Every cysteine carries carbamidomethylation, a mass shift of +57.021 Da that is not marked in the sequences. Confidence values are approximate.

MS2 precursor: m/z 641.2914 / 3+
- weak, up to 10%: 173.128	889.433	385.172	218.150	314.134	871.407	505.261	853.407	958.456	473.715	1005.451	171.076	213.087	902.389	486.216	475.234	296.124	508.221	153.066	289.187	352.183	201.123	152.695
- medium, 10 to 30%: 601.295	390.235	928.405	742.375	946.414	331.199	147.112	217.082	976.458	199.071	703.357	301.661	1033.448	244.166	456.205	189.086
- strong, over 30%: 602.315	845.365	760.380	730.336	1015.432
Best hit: SLREDEDTSEGTPDTAAK
Assignment confidence: almost certain, 99%
Elemental formula: C76H124N22O36; Calculated monoisotopic mass: 1920.8549 Da; Residues whose order the peaks leave open: S1-L2, R3-D5
Assignments: 147.11 is y1, 218.15 is y2, 289.19 is y3, 390.24 is y4, 505.26 is y5, 602.32 is y6, 301.66 is y6++, 703.36 is y7, 352.18 is y7++, 760.38 is y8, 889.43 is y9, 976.46 is y10, 201.12 is b2, 601.30 is b5, 730.34 is b6, 845.37 is b7, 946.41 is b8, 473.72 is b8++, 1033.45 is b9, 742.38 is y8-H2O, 871.41 is y9-H2O, 958.46 is y10-H2O, 928.41 is b8-H2O, 1015.43 is b9-H2O, 508.22 is b9-H2O++, 173.13 is a2, 1005.45 is a9, 171.08 is int TS-H2O, 189.09 is int TS, 199.07 is int DT-H2O, 213.09 is int PD, 217.08 is int DT, 296.12 is int TPD-H2O, 314.13 is int TPD, 385.17 is int EGTP

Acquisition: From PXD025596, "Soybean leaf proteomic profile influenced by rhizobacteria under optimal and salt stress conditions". Species of origin: Glycine max. Sample conditions: material: leaf; setting: growth chamber, vermiculite; time: 28 days after planting. enzyme=trypsin. Instrument for these spectra: Q Exactive HF.